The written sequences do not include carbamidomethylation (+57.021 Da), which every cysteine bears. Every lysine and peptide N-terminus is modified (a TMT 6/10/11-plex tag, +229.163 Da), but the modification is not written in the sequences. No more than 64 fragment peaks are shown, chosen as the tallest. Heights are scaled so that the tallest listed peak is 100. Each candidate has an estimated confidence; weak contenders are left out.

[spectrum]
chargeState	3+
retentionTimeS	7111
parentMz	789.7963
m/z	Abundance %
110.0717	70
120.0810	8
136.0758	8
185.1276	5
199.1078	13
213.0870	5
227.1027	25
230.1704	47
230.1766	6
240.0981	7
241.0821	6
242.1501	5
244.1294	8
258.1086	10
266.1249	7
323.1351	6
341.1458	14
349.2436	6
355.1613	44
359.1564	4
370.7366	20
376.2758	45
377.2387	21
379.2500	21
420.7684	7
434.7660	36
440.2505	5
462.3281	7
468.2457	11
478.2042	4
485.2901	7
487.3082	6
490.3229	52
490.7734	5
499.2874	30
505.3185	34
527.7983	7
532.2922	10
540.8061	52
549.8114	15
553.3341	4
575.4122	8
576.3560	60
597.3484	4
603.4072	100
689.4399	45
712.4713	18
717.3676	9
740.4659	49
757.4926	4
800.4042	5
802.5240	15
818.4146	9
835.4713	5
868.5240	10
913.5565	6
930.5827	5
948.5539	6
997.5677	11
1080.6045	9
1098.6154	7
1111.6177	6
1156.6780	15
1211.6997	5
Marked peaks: 376.2758: y1, 505.3185: y2, 576.3560: y3, 689.4399: y4, 802.5240: y5, 930.5827: y6, 1156.6780: y8, 377.2387: b1, 490.3229: b2, 603.4072: b3, 740.4659: b4, 370.7366: b4(2+), 868.5240: b5, 434.7660: b5(2+), 997.5677: b6, 499.2874: b6(2+), 1098.6154: b7, 549.8114: b7(2+), 1211.6997: b8, 487.3082: y2-18, 913.5565: y6-17, 490.7734: b6-17(2+), 1080.6045: b7-18, 540.8061: b7-18(2+), 597.3484: b8-18(2+), 349.2436: a1, 462.3281: a2, 575.4122: a3, 712.4713: a4, 185.1276: internal-LA, 199.1078: internal-PE-28, 227.1027: internal-PE, 240.0981: internal-QE-18, 242.1501: internal-QL, 258.1086: internal-QE, 266.1249: internal-HQ, 341.1458: internal-QET-18, 355.1613: internal-PEQ, 359.1564: internal-QET, 468.2457: internal-LPEQ, 110.0717: imm(H), 120.0810: imm(F), 230.1704: tag ion
Sequence: FLLHQETLPEQLLAEK
Reliability: 0.99
Modified residues: only the fixed ones
Monoisotopic mass: 2366.3615 Da
Error: +2.3 ppm
Matched intensity: 87%
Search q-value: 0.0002
Source protein: Nuclear pore complex protein Nup133 (NUP133, Q8WUM0)
Protein positions: 1001-1016
Measured neutral mass: 2366.367 Da
Order not shown by the fragments: P9-E10

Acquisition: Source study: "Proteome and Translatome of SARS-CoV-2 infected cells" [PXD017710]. The sample analysed here came from Homo sapiens. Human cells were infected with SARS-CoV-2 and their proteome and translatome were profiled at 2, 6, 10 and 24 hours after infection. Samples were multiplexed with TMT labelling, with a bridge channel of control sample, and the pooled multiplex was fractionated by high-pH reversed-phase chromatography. Conditions of this sample: run type: fraction series; material: cells; fraction: 5. Protein digestion was performed with trypsin. MS/MS on Q Exactive HF, fragmentation by HCD.